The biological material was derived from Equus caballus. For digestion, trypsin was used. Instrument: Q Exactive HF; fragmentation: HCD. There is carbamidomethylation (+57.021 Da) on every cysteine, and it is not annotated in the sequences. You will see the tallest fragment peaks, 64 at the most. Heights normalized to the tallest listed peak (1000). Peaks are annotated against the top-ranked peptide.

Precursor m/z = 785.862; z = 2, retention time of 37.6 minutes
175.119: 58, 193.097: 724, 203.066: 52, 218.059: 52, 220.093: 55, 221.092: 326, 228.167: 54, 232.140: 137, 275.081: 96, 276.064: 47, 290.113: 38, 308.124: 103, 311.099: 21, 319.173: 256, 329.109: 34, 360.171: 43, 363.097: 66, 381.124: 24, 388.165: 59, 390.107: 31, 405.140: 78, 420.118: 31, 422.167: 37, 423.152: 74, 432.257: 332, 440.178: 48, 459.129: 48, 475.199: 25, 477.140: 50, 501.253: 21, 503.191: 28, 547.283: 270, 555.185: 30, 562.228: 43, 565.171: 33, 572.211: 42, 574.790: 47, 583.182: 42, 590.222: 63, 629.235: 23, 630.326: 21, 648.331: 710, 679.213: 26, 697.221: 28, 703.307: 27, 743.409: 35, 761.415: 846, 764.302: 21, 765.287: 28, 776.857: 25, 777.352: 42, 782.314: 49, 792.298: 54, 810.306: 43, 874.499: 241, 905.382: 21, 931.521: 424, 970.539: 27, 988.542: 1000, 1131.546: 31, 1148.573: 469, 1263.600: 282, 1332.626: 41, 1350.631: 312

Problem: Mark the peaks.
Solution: 175.119: y1 +R; 232.140: y2 +G; 319.173: y3 +S; 432.257: y4 +L; 547.283: y5 +D; 648.331: y6 +T; 761.415: y7 +L; 874.499: y8 +L; 931.521: y9 +G; 988.542: y10 +G; 1148.573: y11 +C; 574.790: y11++; 1263.600: y12 +D; 1350.631: y13 +S; 221.092: b2 +GY; 308.124: b3 +S; 423.152: b4 +D; 583.182: b5 +C; 697.221: b7 +GG; 810.306: b8 +L; 630.326: y6-H2O; 743.409: y7-H2O; 970.539: y10-H2O; 1131.546: y11-NH3; 1332.626: y13-H2O; 290.113: b3-H2O; 405.140: b4-H2O; 565.171: b5-H2O; 679.213: b7-H2O; 792.298: b8-H2O; 905.382: b9-H2O; 193.097: a2; 555.185: a5; 782.314: a8; 776.857: prec-H2O++; 777.352: prec-NH3++; 203.066: internal SD; 218.059: internal CG; 275.081: internal CGG; 276.064: internal DC; 363.097: internal SDC; 388.165: internal CGGL; 390.107: internal DCGG; 420.118: internal SDCG

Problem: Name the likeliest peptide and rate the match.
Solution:
1) GYSDCGGLLTDLSGR - 99%